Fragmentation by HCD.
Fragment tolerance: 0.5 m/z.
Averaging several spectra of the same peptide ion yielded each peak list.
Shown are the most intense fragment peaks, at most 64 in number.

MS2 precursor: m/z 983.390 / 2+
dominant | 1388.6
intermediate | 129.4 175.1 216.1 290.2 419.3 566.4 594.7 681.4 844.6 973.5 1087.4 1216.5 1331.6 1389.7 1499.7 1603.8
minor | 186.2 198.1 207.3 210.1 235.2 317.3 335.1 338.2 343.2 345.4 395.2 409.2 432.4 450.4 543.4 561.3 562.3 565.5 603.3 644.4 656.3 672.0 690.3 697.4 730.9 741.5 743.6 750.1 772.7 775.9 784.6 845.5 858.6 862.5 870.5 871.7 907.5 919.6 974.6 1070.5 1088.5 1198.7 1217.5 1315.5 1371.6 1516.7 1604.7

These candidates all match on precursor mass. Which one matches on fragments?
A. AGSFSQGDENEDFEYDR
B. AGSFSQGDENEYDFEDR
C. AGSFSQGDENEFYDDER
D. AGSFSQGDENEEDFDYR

Candidate B, AGSFSQGDENEYDFEDR.

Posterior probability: 0.99
Peak assignments: {"175.1": "y1", "198.1": "b3-H2O", "216.1": "b3", "290.2": "y2", "345.4": "b4-H2O", "419.3": "y3", "432.4": "b5-H2O", "450.4": "b5", "561.3": "b6-NH3", "566.4": "y4", "681.4": "y5", "750.1": "y12-H2O^2", "844.6": "y6", "845.5": "y6 13C", "862.5": "b9-NH3", "919.6": "y15^2", "973.5": "y7", "1070.5": "y8-NH3", "1087.4": "y8", "1088.5": "y8 13C", "1198.7": "y9-H2O", "1216.5": "y9", "1217.5": "y9 13C", "1331.6": "y10", "1371.6": "y11-NH3", "1388.6": "y11", "1389.7": "y11 13C", "1499.7": "y12-NH3", "1516.7": "y12", "1603.8": "y13", "1604.7": "y13 13C"}